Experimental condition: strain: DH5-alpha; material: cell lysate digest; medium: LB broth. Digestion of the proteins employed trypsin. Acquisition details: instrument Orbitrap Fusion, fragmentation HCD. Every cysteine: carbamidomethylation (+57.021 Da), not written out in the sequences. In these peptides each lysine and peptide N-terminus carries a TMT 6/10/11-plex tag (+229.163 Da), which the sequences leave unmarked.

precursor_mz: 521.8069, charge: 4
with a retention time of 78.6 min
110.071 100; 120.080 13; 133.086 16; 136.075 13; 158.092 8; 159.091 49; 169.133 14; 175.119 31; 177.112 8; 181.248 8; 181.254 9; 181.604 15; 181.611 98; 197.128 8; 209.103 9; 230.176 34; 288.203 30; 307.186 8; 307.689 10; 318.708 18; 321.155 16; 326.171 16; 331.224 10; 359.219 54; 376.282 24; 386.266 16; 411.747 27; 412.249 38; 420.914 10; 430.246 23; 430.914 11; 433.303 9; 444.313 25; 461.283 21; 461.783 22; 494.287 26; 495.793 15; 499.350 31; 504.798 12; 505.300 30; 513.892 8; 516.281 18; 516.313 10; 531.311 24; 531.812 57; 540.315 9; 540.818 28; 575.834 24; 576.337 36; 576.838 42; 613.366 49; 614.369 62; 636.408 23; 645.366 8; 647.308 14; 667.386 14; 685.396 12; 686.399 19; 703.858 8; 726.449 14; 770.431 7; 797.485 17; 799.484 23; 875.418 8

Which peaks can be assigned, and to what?
110.07 is imm. H; 158.09 is y1-NH3; 159.09 is imm. W; 175.12 is y1; 288.20 is y2; 307.19 is y5++; 318.71 is b4++; 326.17 is PVE internal; 386.27 is b2; 411.75 is b5++; 461.28 is b6++; 461.78 is b6++ isotope; 494.29 is y9-H2O++; 495.79 is b7-H2O++; 499.35 is b3; 504.80 is b7++; 516.31 is y4; 531.31 is b8-H2O++; 540.32 is b8++; 575.83 is b9++; 613.37 is y5; 636.41 is b4; 726.45 is y6; 797.49 is y7

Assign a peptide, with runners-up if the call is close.
GVIHWVSAAHALPVEIR
Confidence: very high
Could also be: -

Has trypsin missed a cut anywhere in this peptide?
None were missed.